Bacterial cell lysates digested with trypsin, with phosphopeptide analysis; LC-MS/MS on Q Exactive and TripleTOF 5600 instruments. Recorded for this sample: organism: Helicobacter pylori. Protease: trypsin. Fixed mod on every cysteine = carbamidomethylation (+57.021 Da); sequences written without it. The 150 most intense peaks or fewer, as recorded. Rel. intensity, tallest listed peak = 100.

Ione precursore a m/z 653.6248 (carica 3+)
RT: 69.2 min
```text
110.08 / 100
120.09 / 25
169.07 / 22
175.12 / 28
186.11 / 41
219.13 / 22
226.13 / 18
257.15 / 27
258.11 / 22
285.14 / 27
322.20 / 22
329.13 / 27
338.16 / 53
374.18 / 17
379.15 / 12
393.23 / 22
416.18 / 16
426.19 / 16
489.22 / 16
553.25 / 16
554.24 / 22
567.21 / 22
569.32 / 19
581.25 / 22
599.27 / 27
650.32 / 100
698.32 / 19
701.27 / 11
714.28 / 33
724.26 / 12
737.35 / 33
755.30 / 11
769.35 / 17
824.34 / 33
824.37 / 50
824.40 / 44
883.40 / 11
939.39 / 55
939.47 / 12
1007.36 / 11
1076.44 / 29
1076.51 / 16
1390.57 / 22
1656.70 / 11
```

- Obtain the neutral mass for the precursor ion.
  1957.853 Da, found by subtracting 1.00728 from the m/z and multiplying the difference by 3.

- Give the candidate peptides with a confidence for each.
  NAVHFANEHDSSPCAFR - 0.99

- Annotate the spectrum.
  y5 650.32 | y8 939.39 | y7 824.37 | y6 737.35 | y9 1076.44 | y1 175.12 | y3 393.23 | y12 1390.57 | y4 553.25 | b8 883.40 | y14-18 1656.70

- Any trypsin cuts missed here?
  None were missed.